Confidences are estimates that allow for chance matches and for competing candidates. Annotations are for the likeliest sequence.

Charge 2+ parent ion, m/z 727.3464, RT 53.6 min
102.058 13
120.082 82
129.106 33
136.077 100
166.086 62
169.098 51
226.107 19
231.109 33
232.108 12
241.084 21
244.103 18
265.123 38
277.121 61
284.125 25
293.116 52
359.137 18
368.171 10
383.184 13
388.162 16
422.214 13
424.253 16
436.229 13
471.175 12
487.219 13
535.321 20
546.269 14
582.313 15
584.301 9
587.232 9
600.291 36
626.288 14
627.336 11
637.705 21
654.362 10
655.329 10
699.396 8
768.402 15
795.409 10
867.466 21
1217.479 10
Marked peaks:
y1: 166.086
y4: 587.232
b5: 600.291
b7: 768.402
b8: 867.466
y2-H2O: 277.121
int. DPA: 284.125
immonium F: 120.082
immonium Y: 136.077
Candidates:
#1 IKDQDPAVYEEF, 0.90
Chemical formula: C66H96N14O23
Error: +0.7 ppm
Matched intensity: 42%
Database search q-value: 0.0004
Taxon: Corynebacterium glutamicum
Residues whose order the peaks leave open: I1-D5, P6-A7, Y9-E11

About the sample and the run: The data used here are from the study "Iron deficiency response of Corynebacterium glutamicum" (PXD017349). The sample was prepared from Corynebacterium glutamicum ATCC 13032. Protease: trypsin. The measurements were made on TripleTOF 6600.